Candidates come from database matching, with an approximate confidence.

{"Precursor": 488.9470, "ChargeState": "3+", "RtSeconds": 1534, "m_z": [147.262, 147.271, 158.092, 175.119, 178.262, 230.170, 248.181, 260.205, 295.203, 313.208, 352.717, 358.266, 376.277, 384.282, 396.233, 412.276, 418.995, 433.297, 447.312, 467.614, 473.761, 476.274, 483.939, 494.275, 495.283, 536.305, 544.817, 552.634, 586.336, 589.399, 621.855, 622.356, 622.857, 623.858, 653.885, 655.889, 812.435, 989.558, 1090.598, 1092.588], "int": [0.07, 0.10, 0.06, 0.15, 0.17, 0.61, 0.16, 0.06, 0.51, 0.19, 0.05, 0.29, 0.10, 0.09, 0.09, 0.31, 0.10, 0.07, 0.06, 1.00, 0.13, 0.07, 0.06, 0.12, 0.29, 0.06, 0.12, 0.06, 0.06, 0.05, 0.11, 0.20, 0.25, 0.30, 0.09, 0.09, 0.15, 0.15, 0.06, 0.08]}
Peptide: [TMT6plex]-M[Oxidation]VPTSDK[TMT6plex]GR
Estimated probability: 99%
Modifications: a TMT 6/10/11-plex tag on the N-terminus, oxidation on M1 and a TMT 6/10/11-plex tag on K7
Monoisotopic mass: 1463.8172 Da
Mass error: +1.3 ppm
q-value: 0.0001
Measured neutral mass: 1463.819 Da
Order taken from the database: P3-T4, K7-G8
Peak labels:
  175.119 y1
  589.399 y3
  295.203 y3++
  352.717 y4++
  396.233 y5++
  989.558 y7
  495.283 y7++
  544.817 y8++
  476.274 b2
  158.092 y1-NH3
  536.305 y8-NH3++
  412.276 b2-CH4SO
  812.435 b6-CH4SO
  467.614 prec-CH4SO+++
  230.170 whole tag

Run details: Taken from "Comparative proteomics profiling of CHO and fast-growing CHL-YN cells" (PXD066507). The material is from Cricetulus griseus. The sample: tmt channels: CHO-K1-IgG cells, CHL-YN-IgG cells, lung tissue (triplicates); fraction: 24. Digestion: trypsin. The peptide ions were fragmented by HCD; the mass spectrometer was Orbitrap Fusion Lumos.